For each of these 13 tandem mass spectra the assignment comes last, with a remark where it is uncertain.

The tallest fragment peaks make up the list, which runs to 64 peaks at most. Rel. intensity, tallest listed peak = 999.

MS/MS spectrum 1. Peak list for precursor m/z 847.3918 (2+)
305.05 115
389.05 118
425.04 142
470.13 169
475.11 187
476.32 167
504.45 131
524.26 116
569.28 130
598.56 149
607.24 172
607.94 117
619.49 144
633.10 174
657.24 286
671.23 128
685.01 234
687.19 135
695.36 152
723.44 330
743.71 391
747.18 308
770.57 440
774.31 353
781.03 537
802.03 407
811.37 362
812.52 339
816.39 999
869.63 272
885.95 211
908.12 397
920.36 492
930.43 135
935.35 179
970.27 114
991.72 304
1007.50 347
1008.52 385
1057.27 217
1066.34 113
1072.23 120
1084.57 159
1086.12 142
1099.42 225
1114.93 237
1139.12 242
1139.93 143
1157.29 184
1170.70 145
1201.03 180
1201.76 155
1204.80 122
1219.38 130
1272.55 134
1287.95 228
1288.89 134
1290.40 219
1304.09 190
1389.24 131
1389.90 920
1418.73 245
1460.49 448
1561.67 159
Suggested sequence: SGETEDSTIADIAVATN, probability 0.99
Annotation:
305.05,y_3 +ATN
475.11,y_5 +AV
774.31,y_8 +ADI
920.36,b_9
1219.38,b_12 +ADI
1290.40,b_13 +A
1460.49,b_15 +VA
1561.67,b_16 +T
1272.55,b_13-H2O

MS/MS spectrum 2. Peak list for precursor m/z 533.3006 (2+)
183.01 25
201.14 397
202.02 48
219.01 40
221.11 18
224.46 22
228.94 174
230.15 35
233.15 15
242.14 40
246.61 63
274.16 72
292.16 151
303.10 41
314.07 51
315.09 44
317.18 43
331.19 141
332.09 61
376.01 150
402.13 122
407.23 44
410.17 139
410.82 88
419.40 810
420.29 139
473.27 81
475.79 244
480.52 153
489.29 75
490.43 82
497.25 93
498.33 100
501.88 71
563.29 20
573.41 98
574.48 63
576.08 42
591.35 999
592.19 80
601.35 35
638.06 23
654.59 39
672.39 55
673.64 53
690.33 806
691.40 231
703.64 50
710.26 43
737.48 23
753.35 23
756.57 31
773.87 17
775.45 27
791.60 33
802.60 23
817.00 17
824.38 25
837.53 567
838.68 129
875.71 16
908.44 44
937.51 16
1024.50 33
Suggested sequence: DLFVTNTKK, probability 0.99
Annotation:
490.43,y_4
591.35,y_5 +T
690.33,y_6 +V
837.53,y_7 +F
419.40,y_7 2+
475.79,y_8 2+ +L
228.94,b_2 +DL
376.01,b_3 +F
576.08,b_5 +VT
473.27,y_4-NH3
573.41,y_5-H2O
410.17,y_7-H2O 2+
201.14,a_2
592.19,y_5 13C
691.40,y_6 13C
838.68,y_7 13C

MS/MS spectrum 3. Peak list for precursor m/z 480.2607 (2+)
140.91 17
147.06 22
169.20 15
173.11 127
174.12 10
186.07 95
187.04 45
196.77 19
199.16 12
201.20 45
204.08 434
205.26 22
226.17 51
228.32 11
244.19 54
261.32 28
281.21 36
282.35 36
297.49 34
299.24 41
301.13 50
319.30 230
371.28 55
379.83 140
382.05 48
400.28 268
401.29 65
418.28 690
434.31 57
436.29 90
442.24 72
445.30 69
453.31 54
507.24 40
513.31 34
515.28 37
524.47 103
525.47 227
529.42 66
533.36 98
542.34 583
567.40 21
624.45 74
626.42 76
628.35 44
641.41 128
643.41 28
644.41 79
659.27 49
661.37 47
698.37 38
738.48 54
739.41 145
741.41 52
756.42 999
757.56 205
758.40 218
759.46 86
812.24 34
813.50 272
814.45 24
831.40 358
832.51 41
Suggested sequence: KGIQDVN[+0.9840]GK, probability 0.99
Annotation:
147.06,y_1 +K
204.08,y_2 +G
319.30,y_3 +N[+0.9840]
418.28,y_4 +V
533.36,y_5 +D
661.37,y_6 +Q
831.40,y_8 +GI
186.07,b_2 +KG
299.24,b_3 +I
542.34,b_5 +QD
641.41,b_6 +V
756.42,b_7 +N[+0.9840]
813.50,b_8 +G
301.13,y_3-H2O
400.28,y_4-H2O
515.28,y_5-H2O
643.41,y_6-H2O
644.41,y_6-NH3
169.20,b_2-NH3
281.21,b_3-H2O
282.35,b_3-NH3
524.47,b_5-H2O
624.45,b_6-NH3
738.48,b_7-H2O
739.41,b_7-NH3
757.56,b_7 13C
832.51,y_8 13C

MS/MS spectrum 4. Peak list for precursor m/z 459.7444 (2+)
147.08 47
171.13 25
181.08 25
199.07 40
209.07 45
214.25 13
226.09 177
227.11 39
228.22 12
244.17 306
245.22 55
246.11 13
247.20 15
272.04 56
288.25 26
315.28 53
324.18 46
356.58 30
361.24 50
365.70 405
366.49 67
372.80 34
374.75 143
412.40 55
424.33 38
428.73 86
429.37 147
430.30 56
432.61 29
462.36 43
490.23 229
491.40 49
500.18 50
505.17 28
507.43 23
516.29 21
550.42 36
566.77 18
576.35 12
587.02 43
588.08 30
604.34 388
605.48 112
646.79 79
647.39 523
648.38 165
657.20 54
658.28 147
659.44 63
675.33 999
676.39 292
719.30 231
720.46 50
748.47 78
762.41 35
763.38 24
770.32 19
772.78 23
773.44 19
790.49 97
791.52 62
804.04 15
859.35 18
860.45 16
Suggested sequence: RGFQ[+0.9840]NAPK, probability 0.90; else RGFQN[+0.9840]APK, probability 0.10
Annotation, taking the likeliest candidate:
147.08,y_1 +K
244.17,y_2 +P
315.28,y_3 +A
429.37,y_4 +N
762.41,y_7 +GFQ[+0.9840]
361.24,b_3 +RGF
490.23,b_4 +Q[+0.9840]
604.34,b_5 +N
675.33,b_6 +A
226.09,y_2-H2O
658.28,b_6-NH3
430.30,y_4 13C
491.40,b_4 13C
605.48,b_5 13C
659.44,b_6-NH3 13C
676.39,b_6 13C

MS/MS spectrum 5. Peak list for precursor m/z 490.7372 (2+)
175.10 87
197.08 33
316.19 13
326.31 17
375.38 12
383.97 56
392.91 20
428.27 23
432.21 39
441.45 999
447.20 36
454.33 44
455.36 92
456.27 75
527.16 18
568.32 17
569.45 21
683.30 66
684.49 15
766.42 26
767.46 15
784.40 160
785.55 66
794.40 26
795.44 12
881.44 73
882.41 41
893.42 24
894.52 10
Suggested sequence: VPTNN[+0.9840]GSYK, probability 0.85; else VPTN[+0.9840]NGSYK, probability 0.10
Annotation, taking the likeliest candidate:
454.33,y_4
569.45,y_5 +N[+0.9840]
683.30,y_6 +N
784.40,y_7 +T
881.44,y_8 +P
441.45,y_8 2+
197.08,b_2 +VP
766.42,y_7-H2O
432.21,y_8-H2O 2+
684.49,y_6 13C
785.55,y_7 13C
882.41,y_8 13C

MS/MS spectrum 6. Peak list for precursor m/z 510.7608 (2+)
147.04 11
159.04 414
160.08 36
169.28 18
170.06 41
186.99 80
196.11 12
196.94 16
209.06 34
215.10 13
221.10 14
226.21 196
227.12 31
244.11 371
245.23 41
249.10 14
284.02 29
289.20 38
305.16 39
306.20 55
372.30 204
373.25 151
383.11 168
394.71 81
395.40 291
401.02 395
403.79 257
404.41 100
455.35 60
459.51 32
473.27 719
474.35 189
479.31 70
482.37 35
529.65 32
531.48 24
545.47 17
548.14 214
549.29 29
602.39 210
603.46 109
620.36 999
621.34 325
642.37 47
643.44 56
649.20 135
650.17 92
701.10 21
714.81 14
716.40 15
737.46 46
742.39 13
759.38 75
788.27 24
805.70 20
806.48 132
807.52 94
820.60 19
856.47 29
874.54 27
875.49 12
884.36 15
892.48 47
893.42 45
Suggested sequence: [+27.9949]-GEWFTKPK, probability 0.90
Annotation:
147.04,y_1 +K
244.11,y_2 +P
372.30,y_3 +K
473.27,y_4 +T
620.36,y_5 +F
806.48,y_6 +W
403.79,y_6 2+
401.02,b_3 +[+27.9949]-GEW
548.14,b_4 +F
649.20,b_5 +T
226.21,y_2-H2O
455.35,y_4-H2O
602.39,y_5-H2O
394.71,y_6-H2O 2+
383.11,b_3-H2O
759.38,b_6-H2O
856.47,b_7-H2O
186.99,a_2
159.04,imm(W)
474.35,y_4 13C
549.29,b_4 13C
603.46,y_5-H2O 13C
621.34,y_5 13C

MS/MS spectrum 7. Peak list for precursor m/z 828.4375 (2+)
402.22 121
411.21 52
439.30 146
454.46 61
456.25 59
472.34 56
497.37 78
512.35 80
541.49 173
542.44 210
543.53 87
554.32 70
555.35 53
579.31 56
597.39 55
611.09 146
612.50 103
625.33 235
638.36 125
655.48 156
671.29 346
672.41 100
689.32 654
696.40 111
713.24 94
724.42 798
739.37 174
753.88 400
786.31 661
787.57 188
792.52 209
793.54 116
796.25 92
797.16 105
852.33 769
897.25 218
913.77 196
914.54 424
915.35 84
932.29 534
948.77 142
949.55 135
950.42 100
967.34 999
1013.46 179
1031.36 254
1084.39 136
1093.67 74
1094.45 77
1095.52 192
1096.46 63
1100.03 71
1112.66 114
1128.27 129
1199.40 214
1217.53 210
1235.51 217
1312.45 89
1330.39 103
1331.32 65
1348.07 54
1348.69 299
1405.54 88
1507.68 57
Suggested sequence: VLLIDAVQDPGNLGTM, probability 0.99
Annotation:
689.32,y_7
932.29,y_9 +QD
1031.36,y_10 +V
1330.39,y_13 +IDA
439.30,b_4
554.32,b_5 +D
625.33,b_6 +A
724.42,b_7 +V
852.33,b_8 +Q
967.34,b_9 +D
1235.51,b_12 +PGN
1348.69,b_13 +L
1405.54,b_14 +G
671.29,y_7-H2O
1013.46,y_10-H2O
1084.39,y_11-H2O
1199.40,y_12-H2O
1312.45,y_13-H2O
411.21,a_4
597.39,a_6
696.40,a_7
1093.67,a_11
1217.53,y_12 or b_12-H2O
672.41,y_7-H2O 13C
1331.32,y_13 13C

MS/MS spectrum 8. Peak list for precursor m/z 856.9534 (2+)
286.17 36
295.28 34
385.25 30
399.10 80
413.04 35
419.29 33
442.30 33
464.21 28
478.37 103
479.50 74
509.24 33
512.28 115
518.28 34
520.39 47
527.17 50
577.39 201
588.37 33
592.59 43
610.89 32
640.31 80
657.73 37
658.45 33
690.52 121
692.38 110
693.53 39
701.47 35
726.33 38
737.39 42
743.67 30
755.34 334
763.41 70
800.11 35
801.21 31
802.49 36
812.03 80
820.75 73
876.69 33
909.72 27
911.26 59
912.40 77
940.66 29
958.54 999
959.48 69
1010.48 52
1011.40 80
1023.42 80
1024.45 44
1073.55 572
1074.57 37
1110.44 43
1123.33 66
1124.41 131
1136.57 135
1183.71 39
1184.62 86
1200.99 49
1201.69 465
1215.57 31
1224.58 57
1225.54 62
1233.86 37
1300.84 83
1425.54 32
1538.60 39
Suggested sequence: LIDAVQDPGNLGTMIR, probability 0.99
Annotation:
419.29,y_3 +MIR
520.39,y_4 +T
577.39,y_5 +G
690.52,y_6 +L
958.54,y_9 +PGN
1073.55,y_10 +D
1201.69,y_11 +Q
1300.84,y_12 +V
512.28,b_5
640.31,b_6 +Q
755.34,b_7 +D
1023.42,b_10 +PGN
1136.57,b_11 +L
1425.54,b_14 +GTM
940.66,y_9-H2O
1183.71,y_11-H2O
1184.62,y_11-NH3
737.39,b_7-H2O
385.25,a_4
959.48,y_9 13C
1024.45,b_10 13C
1074.57,y_10 13C

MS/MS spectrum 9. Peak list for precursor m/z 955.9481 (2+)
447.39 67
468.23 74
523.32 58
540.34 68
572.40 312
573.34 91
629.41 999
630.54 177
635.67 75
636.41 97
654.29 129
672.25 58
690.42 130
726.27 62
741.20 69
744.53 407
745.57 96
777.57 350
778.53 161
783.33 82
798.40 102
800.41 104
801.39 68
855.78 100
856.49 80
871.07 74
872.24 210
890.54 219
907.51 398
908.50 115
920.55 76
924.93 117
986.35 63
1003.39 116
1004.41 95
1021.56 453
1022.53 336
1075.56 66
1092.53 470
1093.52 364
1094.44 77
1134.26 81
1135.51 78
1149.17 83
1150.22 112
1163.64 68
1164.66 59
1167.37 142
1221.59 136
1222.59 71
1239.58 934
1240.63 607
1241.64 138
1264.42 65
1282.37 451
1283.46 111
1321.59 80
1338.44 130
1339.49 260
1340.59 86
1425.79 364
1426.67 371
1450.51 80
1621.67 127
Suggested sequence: TVN[+0.9840]GISVFANYDGPGQDR, probability 0.95
Annotation:
572.40,y_5
629.41,y_6 +G
744.53,y_7 +D
907.51,y_8 +Y
1021.56,y_9 +N
1092.53,y_10 +A
1239.58,y_11 +F
1338.44,y_12 +V
1425.79,y_13 +S
798.40,y_15 2+ +GI
672.25,b_7
890.54,b_9 +FA
1339.49,b_13
1621.67,b_16 +PGQ
726.27,y_7-H2O
1075.56,y_10-NH3
1221.59,y_11-H2O
468.23,b_5-H2O
654.29,b_7-H2O
630.54,y_6 13C
745.57,y_7 13C
908.50,y_8 13C
1022.53,y_9 13C
1093.52,y_10 13C
1240.63,y_11 13C
1340.59,b_13 13C
1426.67,y_13 13C

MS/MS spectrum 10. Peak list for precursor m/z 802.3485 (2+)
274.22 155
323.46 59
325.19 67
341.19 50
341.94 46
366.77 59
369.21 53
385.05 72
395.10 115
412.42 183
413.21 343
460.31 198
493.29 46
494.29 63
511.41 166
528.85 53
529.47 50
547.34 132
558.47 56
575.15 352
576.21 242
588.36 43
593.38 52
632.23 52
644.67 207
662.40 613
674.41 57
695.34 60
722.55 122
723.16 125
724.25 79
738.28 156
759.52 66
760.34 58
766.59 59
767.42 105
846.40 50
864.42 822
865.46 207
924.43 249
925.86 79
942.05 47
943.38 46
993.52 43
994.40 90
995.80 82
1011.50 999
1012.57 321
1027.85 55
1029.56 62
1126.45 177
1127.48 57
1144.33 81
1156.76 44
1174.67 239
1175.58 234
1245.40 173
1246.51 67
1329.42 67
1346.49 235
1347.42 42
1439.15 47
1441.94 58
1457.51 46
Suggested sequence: QETAYFSDSN[+0.9840]GQQK, probability 0.99
Annotation:
460.31,y_4
575.15,y_5 +N[+0.9840]
662.40,y_6 +S
864.42,y_8 +SD
1011.50,y_9 +F
1174.67,y_10 +Y
1245.40,y_11 +A
1346.49,y_12 +T
738.28,y_13 2+ +E
593.38,b_5
1029.56,b_9
1144.33,b_10 +N[+0.9840]
1329.42,b_12 +GQ
759.52,y_7-H2O
846.40,y_8-H2O
993.52,y_9-H2O
994.40,y_9-NH3
341.19,b_3-H2O
412.42,b_4-H2O
413.21,b_4-NH3
722.55,b_6-H2O
723.16,b_6-NH3
924.43,b_8-H2O
1126.45,b_10-H2O
865.46,y_8 13C
1012.57,y_9 13C
1246.51,y_11 13C
1347.42,y_12 13C

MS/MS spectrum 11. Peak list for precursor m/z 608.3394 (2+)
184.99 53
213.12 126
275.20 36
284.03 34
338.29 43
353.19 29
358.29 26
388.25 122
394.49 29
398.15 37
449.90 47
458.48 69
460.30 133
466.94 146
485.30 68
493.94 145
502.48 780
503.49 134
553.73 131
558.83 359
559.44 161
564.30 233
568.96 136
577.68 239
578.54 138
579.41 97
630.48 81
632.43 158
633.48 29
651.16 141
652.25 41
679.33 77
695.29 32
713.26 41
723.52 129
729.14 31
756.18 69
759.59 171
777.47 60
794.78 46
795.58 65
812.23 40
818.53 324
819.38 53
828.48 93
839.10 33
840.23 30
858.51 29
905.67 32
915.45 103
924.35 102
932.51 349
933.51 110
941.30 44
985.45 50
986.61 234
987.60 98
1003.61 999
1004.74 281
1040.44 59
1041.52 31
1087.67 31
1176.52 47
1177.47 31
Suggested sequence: VLANWEDIKK, probability 0.99
Annotation:
275.20,y_2 +KK
388.25,y_3 +I
632.43,y_5 +ED
818.53,y_6 +W
932.51,y_7 +N
466.94,y_7 2+
1003.61,y_8 +A
502.48,y_8 2+
558.83,y_9 2+ +L
213.12,b_2 +VL
398.15,b_4 +AN
828.48,b_7 +WED
485.30,y_4-H2O
915.45,y_7-NH3
986.61,y_8-NH3
633.48,y_5 13C
819.38,y_6 13C
933.51,y_7 13C
987.60,y_8-NH3 13C
1004.74,y_8 13C

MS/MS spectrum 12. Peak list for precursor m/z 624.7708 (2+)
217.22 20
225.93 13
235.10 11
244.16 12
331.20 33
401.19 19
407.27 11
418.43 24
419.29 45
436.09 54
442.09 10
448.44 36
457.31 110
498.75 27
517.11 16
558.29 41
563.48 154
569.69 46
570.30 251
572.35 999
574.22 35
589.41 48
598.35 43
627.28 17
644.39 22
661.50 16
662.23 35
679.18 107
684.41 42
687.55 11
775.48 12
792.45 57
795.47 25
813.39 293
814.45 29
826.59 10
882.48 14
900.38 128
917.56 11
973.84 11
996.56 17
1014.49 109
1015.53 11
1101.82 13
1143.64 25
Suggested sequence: [+42.0106]-REEIGGESNES, probability 0.80
Annotation:
235.10,y_2 +ES
436.09,y_4 +SN
679.18,y_7 +GGE
792.45,y_8 +I
457.31,b_3 +[+42.0106]-REE
570.30,b_4 +I
684.41,b_6 +GG
813.39,b_7 +E
900.38,b_8 +S
1014.49,b_9 +N
1143.64,b_10 +E
572.35,b_10 2+
217.22,y_2-H2O
331.20,y_3-H2O
419.29,y_4-NH3
662.23,y_7-NH3
795.47,b_7-H2O
563.48,b_10-H2O 2+
814.45,b_7 13C
1015.53,b_9 13C

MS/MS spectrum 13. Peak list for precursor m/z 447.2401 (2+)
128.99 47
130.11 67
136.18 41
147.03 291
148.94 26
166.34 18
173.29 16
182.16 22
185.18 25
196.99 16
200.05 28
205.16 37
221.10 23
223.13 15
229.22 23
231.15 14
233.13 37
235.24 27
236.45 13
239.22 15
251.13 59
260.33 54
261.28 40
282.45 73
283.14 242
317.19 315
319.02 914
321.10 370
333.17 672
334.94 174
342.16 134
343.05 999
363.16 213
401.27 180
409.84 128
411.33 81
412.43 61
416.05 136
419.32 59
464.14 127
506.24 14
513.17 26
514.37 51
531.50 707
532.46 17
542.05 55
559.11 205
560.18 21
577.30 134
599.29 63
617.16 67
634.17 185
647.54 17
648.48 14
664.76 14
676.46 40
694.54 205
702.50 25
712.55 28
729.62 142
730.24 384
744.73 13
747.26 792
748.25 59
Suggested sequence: [+27.9949]-GNYTLGIK, probability 0.90
Annotation:
147.03,y_1 +K
260.33,y_2 +I
317.19,y_3 +G
531.50,y_5 +TL
694.54,y_6 +Y
200.05,b_2 +[+27.9949]-GN
363.16,b_3 +Y
464.14,b_4 +T
577.30,b_5 +L
634.17,b_6 +G
747.26,b_7 +I
128.99,y_1-H2O
130.11,y_1-NH3
514.37,y_5-NH3
676.46,y_6-H2O
182.16,b_2-H2O
559.11,b_5-H2O
617.16,b_6-NH3
334.94,a_3
136.18,imm(Y)
532.46,y_5 13C
748.25,b_7 13C

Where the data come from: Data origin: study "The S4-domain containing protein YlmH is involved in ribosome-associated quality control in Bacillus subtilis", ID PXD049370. Sample origin: Bacillus subtilis subsp. subtilis str. 168. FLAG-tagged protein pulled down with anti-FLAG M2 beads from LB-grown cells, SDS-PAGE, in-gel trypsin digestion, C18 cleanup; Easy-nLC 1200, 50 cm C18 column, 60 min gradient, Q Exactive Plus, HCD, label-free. enzyme=trypsin. Source instrument: Q Exactive Plus. Low-resolution MS/MS; allow 0.5 m/z on fragment masses.